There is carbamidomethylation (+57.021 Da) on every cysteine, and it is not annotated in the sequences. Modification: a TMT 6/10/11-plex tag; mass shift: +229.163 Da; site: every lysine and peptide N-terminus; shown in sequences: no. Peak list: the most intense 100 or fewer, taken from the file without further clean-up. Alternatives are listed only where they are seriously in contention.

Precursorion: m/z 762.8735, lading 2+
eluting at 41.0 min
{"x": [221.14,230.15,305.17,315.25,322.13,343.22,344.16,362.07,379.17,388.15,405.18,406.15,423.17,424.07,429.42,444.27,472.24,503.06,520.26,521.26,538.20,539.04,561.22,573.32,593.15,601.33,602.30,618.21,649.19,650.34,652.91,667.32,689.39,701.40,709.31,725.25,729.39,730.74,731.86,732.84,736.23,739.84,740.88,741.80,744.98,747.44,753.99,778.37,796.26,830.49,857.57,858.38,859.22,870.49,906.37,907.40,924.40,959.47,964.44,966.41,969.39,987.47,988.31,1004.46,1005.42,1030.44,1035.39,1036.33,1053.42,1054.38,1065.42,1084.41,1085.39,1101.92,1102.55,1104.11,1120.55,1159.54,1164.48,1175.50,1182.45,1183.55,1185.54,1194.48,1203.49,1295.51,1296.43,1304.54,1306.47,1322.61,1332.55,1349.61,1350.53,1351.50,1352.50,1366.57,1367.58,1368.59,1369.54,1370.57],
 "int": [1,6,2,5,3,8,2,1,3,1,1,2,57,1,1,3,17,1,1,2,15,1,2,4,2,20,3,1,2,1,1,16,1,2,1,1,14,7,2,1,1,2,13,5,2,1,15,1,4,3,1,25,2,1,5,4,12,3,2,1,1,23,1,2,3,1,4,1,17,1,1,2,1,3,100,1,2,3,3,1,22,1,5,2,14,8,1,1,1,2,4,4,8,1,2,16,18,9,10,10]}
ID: LEEQEEDTFR
Estimated confidence: 99%
Elemental formula: C62[13C]4H102N15[15N]O25
Calculated monoisotopic mass: 1523.7307 Da
Bonds covered: 9 of 9
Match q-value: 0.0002
Source protein: ATPase family AAA domain-containing protein 2 (ATAD2, Q6PL18)
Position in protein: 978-987
Observed mass: 1523.732 Da
Order taken from the database: none
Annotation: 305.17 is y2-17 | 315.25 is a1 | 322.13 is y2 | 343.22 is b1 | 423.17 is y3 | 424.07 is y3 iso1 | 444.27 is a2 | 472.24 is b2 | 538.20 is y4 | 539.04 is y4 iso1 | 573.32 is a3 | 601.33 is b3 | 602.30 is b3 iso1 | 667.32 is y5 | 729.39 is b4 | 753.99 is precursor-18^2+ | 796.26 is y6 | 830.49 is a5 | 858.38 is b5 | 859.22 is b5 iso1 | 906.37 is y7-18 | 924.40 is y7 | 959.47 is a6 | 987.47 is b6 | 988.31 is b6 iso1 | 1035.39 is y8-18 | 1036.33 is y8-18 iso1 | 1053.42 is y8 | 1054.38 is y8 iso1 | 1102.55 is b7 | 1164.48 is y9-18 | 1182.45 is y9 | 1183.55 is y9 iso1 | 1185.54 is b8-18 | 1203.49 is b8 | 1332.55 is b9-18 | 1350.53 is b9 | 1351.50 is b9 iso1

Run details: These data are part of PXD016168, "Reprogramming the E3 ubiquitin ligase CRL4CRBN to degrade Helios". Source species: Homo sapiens. Recorded for this sample: run type: fraction series; strain: Jurkat; material: cells; health: T-cell acute lymphoblastic leukemia cell line; time: 4 hours; tmt channels: vehicle (DMSO) x3, ALV1 1 µM, ALV2 1 µM; fraction: 1. Proteolysis: trypsin. Mass spectrometer: Orbitrap Fusion Lumos. Fragmentation method: CID. Low-resolution MS/MS; allow 0.5 m/z on fragment masses.